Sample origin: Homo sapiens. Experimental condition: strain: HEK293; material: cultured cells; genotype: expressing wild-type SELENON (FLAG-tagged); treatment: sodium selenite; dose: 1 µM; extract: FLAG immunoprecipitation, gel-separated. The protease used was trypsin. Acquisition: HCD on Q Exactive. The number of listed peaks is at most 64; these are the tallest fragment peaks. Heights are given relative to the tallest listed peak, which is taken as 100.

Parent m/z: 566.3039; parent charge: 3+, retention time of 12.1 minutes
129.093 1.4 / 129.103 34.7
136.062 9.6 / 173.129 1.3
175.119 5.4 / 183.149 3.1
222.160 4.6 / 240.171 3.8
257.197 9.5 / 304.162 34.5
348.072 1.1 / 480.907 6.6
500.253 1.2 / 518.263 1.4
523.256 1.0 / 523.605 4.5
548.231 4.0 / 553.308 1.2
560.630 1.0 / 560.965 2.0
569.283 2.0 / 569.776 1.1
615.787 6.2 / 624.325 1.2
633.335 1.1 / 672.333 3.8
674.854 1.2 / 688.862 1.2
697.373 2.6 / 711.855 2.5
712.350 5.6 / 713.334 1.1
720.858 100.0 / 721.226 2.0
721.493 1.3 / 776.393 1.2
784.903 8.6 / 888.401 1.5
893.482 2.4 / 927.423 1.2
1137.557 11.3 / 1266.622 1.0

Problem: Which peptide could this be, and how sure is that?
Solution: KKPLGERPKDEDER
Confidence: confident, 99%
Lower-ranked matches: n/a

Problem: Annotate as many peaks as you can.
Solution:
129.103  b2++
175.119  y1+
240.171  b2-NH3+
257.197  b2+
304.162  y2+
480.907  y12+++
523.605  y13+++
548.231  y4+
553.308  internal PLGER
560.630  prec-NH3+++
560.965  prec-NH3+++ 13C
615.787  y10++
672.333  y11++
688.862  b12-NH3++
697.373  b12++
711.855  y12-H2O++
712.350  y12-NH3++
720.858  y12++
776.393  y13-NH3++
784.903  y13++
888.401  y7+